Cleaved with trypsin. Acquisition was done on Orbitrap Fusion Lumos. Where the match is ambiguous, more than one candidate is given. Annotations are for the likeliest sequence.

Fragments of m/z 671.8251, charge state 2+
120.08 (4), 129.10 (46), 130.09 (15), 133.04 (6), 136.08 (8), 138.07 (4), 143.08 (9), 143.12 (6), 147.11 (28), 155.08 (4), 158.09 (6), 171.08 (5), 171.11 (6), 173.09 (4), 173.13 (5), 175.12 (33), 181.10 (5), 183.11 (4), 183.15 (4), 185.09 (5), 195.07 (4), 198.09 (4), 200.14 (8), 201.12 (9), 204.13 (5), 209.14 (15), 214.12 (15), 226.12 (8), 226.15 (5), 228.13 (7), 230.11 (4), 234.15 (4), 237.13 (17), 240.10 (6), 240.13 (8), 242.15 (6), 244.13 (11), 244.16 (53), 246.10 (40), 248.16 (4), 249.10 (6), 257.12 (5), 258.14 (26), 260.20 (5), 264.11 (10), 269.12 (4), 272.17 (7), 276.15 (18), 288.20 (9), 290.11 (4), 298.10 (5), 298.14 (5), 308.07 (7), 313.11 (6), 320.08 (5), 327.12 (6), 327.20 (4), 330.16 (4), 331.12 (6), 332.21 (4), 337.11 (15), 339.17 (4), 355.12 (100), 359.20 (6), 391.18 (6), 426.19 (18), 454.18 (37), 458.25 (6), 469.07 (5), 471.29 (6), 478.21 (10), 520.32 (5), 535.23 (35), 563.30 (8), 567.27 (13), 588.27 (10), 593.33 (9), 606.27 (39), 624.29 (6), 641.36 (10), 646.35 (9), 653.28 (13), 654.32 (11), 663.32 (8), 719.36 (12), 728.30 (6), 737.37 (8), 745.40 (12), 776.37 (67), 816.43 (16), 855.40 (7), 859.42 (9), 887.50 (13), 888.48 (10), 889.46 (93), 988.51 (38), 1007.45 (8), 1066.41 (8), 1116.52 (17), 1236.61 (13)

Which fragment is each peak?
129.10 y1-H2O; 130.09 y1-NH3; 133.04 Imm-C(cam); 143.12 internal IG-CO; 147.11 y1; 171.11 internal IG; 209.14 internal HV-CO; 237.13 internal HV; 242.15 internal GIA; 258.14 y2-H2O; 276.15 y2; 327.12 a3; 331.12 internal AGSD; 337.11 b3-H2O; 355.12 b3; 391.18 y3; 426.19 a4; 454.18 b4; 478.21 y4; 535.23 y5; 563.30 y11++; 567.27 b5; 606.27 y6; 624.29 b6; 719.36 y7; 737.37 b7; 776.37 y8; 889.46 y9

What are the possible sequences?
1) GC[Carbamidomethyl]HVIGIAGSDEK [99%]

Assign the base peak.
The signal at m/z 355.12 is annotated b3: the first 3 residues (GCH), charge 1+.

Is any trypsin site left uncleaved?
None were missed.

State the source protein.
Prostaglandin reductase 1 (g.15694, A0A1B6H016, Cuerna arida), residues 175 to 187.

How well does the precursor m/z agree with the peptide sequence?
Compared with the calculated m/z (671.8246), the error amounts to +0.7 ppm.